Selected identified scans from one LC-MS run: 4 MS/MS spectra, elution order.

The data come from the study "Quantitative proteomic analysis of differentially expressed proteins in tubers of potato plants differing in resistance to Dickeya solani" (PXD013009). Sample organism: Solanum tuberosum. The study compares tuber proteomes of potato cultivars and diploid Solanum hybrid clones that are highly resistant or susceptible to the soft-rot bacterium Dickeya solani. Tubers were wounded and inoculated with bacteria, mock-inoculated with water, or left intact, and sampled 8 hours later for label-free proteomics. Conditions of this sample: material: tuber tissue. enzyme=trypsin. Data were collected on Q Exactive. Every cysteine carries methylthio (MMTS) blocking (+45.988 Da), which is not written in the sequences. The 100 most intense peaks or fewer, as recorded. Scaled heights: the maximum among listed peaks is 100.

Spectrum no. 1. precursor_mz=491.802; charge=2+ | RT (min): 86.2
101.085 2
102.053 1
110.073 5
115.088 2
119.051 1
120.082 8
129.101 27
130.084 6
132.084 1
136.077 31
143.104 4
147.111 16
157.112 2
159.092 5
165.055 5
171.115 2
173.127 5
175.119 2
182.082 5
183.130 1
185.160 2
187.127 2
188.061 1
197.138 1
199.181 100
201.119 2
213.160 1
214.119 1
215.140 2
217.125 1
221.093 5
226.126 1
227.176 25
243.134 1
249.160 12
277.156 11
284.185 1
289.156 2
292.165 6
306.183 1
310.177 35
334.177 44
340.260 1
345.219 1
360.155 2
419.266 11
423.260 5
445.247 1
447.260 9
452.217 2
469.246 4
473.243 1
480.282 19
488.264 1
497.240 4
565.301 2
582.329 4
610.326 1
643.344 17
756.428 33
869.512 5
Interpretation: LILYGLYK (very strong, 99%)
Modified residues: none
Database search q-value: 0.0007
Stretches of unproven order: none
Matched peaks: 129.101 -> y(1)-H2O+; 130.084 -> y(1)-NH3+; 136.077 -> immonium Y; 147.111 -> y(1)+; 199.181 -> a(2)+; 221.093 -> int(YG); 227.176 -> b(2)+; 249.160 -> int(LY-CO); 277.156 -> int(LY); 292.165 -> y(2)-H2O+; 310.177 -> y(2)+; 334.177 -> int(LYG); 340.260 -> b(3)+; 423.260 -> y(3)+; 447.260 -> int(ILYG); 480.282 -> y(4)+; 497.240 -> int(YGLY); 643.344 -> y(5)+; 756.428 -> y(6)+; 869.512 -> y(7)+

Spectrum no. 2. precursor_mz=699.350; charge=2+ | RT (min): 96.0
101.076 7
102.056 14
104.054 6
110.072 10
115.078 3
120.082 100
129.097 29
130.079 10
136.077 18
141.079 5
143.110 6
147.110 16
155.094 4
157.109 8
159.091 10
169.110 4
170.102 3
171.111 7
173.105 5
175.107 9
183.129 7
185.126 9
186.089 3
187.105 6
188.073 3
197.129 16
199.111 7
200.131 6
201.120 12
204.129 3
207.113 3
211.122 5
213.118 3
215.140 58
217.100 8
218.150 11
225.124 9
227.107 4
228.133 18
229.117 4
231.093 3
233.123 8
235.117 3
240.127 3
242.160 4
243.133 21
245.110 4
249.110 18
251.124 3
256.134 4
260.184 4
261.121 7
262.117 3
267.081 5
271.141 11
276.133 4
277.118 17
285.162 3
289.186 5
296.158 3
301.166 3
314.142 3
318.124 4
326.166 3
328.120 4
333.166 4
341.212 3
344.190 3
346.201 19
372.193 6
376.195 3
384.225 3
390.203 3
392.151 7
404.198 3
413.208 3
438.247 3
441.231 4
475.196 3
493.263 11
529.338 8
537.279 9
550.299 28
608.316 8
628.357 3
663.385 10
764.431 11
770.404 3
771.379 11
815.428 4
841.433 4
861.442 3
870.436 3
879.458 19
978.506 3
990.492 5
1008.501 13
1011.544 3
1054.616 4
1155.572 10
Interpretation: ELFEDTLGFGAAK (very strong, 99%)
Modified residues: none
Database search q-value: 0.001
Stretches of unproven order: E1-L2, G8-G10
Matched peaks: 102.056 -> a(1)+; 120.082 -> immonium F; 147.110 -> y(1)+; 171.111 -> int(LG); 201.120 -> y(2)-NH3+; 215.140 -> a(2)+; 218.150 -> y(2)+; 225.124 -> b(2)-H2O+; 243.133 -> b(2)+; 262.117 -> int(GFG); 276.133 -> int(FGA); 277.118 -> int(FE); 289.186 -> y(3)+; 372.193 -> b(3)-H2O+; 390.203 -> b(3)+; 550.299 -> y(6)+; 663.385 -> y(7)+; 764.431 -> y(8)+; 861.442 -> y(9)-H2O+; 879.458 -> y(9)+; 990.492 -> y(10)-H2O+; 1008.501 -> y(10)+; 1155.572 -> y(11)+

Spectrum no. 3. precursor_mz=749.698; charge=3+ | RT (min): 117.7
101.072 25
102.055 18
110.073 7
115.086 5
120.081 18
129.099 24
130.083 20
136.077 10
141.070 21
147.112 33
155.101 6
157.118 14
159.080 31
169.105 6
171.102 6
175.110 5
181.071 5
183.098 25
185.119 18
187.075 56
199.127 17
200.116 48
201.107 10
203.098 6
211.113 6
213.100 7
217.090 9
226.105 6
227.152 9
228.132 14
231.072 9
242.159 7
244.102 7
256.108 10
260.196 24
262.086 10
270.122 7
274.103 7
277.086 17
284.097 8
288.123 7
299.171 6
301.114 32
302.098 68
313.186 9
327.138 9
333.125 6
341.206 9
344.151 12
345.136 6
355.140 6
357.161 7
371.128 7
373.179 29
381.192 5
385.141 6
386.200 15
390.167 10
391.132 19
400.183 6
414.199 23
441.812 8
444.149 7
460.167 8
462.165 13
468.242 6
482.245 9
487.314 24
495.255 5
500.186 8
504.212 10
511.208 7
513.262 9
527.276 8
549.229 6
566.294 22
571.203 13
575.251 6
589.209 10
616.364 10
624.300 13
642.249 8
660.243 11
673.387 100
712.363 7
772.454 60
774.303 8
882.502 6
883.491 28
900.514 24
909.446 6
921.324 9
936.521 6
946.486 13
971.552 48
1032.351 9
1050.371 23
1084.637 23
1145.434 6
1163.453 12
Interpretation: ADDASEANM(ox)ELLAQVGENLLK (very strong, 99%)
Modified residues: oxidation on M9
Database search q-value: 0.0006
Stretches of unproven order: A1-D3, A4-S5, N8-M9, E17-L19
Matched peaks: 101.072 -> immonium Q; 102.055 -> immonium E; 147.112 -> y(1)+; 228.132 -> int(QV); 260.196 -> y(2)+; 262.086 -> int(NM(ox)); 274.103 -> a(3)+; 277.086 -> int(M(ox)E); 299.171 -> int(AQV); 301.114 -> int(GEN); 302.098 -> b(3)+; 313.186 -> int(LAQ); 333.125 -> int(ANM(ox)); 390.167 -> int(M(ox)EL); 400.183 -> int(VGEN); 414.199 -> int(QVGE); 460.167 -> b(5)+; 462.165 -> int(EANM(ox)); 504.212 -> int(NM(ox)EL); 571.203 -> b(6)-H2O+; 589.209 -> b(6)+; 616.364 -> y(5)+; 660.243 -> b(7)+; 673.387 -> y(6)+; 772.454 -> y(7)+; 882.502 -> y(8)-H2O+; 883.491 -> y(8)-NH3+; 900.514 -> y(8)+; 921.324 -> b(9)+; 971.552 -> y(9)+; 1032.351 -> b(10)-H2O+; 1050.371 -> b(10)+; 1084.637 -> y(10)+; 1145.434 -> b(11)-H2O+; 1163.453 -> b(11)+

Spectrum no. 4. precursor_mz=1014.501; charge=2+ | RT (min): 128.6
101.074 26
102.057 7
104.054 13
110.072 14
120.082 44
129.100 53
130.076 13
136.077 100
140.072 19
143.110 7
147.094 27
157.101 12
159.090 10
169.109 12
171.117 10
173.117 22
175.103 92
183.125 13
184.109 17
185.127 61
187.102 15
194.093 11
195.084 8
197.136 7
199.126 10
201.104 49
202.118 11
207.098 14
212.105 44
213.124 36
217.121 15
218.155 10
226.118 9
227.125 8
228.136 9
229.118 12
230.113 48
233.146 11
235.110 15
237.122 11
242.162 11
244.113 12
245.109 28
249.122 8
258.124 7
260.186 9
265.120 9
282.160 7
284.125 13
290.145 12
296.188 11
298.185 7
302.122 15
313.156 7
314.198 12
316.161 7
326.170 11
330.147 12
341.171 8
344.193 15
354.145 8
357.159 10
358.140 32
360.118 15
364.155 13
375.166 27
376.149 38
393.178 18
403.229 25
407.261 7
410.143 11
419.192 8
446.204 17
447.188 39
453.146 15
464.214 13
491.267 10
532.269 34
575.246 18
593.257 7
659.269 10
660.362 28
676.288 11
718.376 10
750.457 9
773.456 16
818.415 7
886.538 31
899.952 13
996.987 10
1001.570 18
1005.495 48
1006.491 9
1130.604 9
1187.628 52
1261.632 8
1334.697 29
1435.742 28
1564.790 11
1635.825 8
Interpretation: QTYAETFGEDLLKELDR (very strong, 99%)
Modified residues: none
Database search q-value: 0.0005
Stretches of unproven order: Q1-T2, D16-R17
Matched peaks: 120.082 -> immonium F; 136.077 -> immonium Y; 202.118 -> a(2)+; 212.105 -> b(2)-H2O+; 229.118 -> int(DL); 230.113 -> b(2)+; 235.110 -> int(YA); 237.122 -> int(TY-CO); 249.122 -> int(TF); 265.120 -> int(TY); 290.145 -> y(2)+; 375.166 -> b(3)-H2O+; 376.149 -> b(3)-NH3+; 393.178 -> b(3)+; 403.229 -> y(3)+; 446.204 -> b(4)-H2O+; 447.188 -> b(4)-NH3+; 464.214 -> b(4)+; 532.269 -> y(4)+; 575.246 -> b(5)-H2O+; 593.257 -> b(5)+; 660.362 -> y(5)+; 676.288 -> b(6)-H2O+; 718.376 -> y(12)++; 773.456 -> y(6)+; 818.415 -> y(14)++; 886.538 -> y(7)+; 899.952 -> y(15)++; 1001.570 -> y(8)+; 1005.495 -> p-H2O++; 1130.604 -> y(9)+; 1187.628 -> y(10)+; 1334.697 -> y(11)+; 1435.742 -> y(12)+; 1564.790 -> y(13)+; 1635.825 -> y(14)+